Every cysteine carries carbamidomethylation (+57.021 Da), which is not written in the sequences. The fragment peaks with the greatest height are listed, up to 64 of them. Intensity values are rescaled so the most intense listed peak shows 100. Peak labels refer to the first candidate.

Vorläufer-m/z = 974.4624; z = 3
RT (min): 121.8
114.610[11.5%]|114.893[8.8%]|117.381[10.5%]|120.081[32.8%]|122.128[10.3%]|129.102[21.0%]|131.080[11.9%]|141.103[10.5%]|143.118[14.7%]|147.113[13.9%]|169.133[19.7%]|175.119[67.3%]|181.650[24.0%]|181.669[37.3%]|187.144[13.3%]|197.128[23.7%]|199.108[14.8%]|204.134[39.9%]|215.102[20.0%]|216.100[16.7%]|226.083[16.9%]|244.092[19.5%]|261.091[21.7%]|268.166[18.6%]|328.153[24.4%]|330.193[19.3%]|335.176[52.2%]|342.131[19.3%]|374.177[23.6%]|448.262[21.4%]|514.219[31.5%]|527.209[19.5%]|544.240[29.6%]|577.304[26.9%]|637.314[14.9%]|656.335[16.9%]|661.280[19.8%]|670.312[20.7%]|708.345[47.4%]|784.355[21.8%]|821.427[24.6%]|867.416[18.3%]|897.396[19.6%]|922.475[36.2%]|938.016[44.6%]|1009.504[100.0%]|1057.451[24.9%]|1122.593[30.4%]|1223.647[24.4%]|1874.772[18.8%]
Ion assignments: 147.113 [y1], 204.134 [y2], 335.176 [y3], 448.262 [y4], 577.304 [y5], 708.345 [y6], 821.427 [y7], 922.475 [y8], 1009.504 [y9], 1122.593 [y10], 1223.647 [y11], 215.102 [b2], 544.240 [b6], 1057.451 [b11], 129.102 [y1-H2O], 527.209 [b6-NH3], 216.100 [int. ASG], 226.083 [int. NE-H2O], 244.092 [int. NE], 261.091 [int. ME], 328.153 [int. PET], 374.177 [int. LME], 514.219 [int. PETGE]
Peptide candidates:
- VDASGNPETGEVGINEETLSTLMELMGK (prob. 99%)
Mods: none
Monoisotopic mass: 2920.3682 Da
Bond coverage: 14 of 27
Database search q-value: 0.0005
From protein: Possible lipoprotein peptidase LpqM (lpqM, P96265)
Taxon: Mycobacterium tuberculosis
Observed mass: 2920.365 Da

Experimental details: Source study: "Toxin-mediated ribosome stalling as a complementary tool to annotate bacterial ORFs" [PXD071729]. The specimen is from Mycobacterium tuberculosis H37Rv. Proteins were proteolysed with trypsin. Which instrument? Orbitrap Eclipse.